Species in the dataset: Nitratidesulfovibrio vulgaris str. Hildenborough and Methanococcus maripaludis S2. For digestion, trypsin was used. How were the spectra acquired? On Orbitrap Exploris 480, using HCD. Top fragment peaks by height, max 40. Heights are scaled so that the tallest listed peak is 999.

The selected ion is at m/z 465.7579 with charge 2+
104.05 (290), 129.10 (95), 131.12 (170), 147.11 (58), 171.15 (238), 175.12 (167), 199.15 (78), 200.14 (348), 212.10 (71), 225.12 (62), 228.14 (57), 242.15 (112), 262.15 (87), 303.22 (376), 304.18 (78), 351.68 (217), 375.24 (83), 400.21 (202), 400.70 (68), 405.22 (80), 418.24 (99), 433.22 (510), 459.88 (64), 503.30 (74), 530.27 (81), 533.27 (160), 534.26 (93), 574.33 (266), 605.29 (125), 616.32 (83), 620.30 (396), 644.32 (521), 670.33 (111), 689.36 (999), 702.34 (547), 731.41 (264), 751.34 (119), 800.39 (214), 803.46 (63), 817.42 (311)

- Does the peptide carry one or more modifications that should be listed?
  No reportable modification.

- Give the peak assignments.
  175.12 y_1 | 262.15 y_2 | 375.24 y_3 | 503.30 y_4 | 574.33 y_5 | 689.36 y_6 | 817.42 y_7 | 242.15 b_2 | 800.39 y_7-NH3 | 400.21 y_7-H2O^2+ | 225.12 b_2-NH3

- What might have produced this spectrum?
  IQDAQISR - 99%
Likely also present: RFEPNMSDDKR, 3+, precursor 465.56. Ions: 303.22 y_2 | 304.18 b_2 | 418.24 y_3 | 433.22 b_3 | 530.27 b_4 | 533.27 y_4 | 620.30 y_5 | 644.32 b_5 | 751.34 y_6